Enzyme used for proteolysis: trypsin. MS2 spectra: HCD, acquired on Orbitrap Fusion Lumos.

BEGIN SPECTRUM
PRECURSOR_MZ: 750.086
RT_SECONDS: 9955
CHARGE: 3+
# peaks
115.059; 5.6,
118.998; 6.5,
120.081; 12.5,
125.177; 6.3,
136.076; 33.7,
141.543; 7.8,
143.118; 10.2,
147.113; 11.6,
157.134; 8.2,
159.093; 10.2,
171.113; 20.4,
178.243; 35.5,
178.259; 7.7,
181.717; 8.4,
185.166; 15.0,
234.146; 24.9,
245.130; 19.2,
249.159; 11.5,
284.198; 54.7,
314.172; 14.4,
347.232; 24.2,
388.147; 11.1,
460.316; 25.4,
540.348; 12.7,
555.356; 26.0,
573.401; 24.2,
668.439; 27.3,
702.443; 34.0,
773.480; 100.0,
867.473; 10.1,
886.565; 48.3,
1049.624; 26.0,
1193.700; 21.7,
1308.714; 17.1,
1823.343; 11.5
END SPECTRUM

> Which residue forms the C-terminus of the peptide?
It is lysine (K).

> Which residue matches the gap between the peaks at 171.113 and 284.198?
Gap of 113.085 observed, consistent with residue mass 113.084 for leucine or isoleucine (L/I).

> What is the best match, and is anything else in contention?
VALITGISGQDGSYLAELLLSK
Chance of being right: 0.99

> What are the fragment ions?
immonium Y 136.076, a2 143.118, y1 147.113, b2 171.113, y2 234.146, b3 284.198, internal LAE 314.172, y3 347.232, internal SGQD 388.147, y4 460.316, b6 555.356, y5 573.401, b7 668.439, y6 702.443, y7 773.480, y8 886.565, y9 1049.624, y11 1193.700, y12 1308.714

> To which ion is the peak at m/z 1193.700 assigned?
The identity of the m/z 1193.700 peak is y11: the last 11 residues (GSYLAELLLSK), charge 1+.

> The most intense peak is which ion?
Peak at m/z 773.480, assigned y7: the last 7 residues (AELLLSK), charge 1+.

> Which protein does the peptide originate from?
GDP-mannose 4,6 dehydratase 1 (bre-1, Q18801), residues 52 to 73.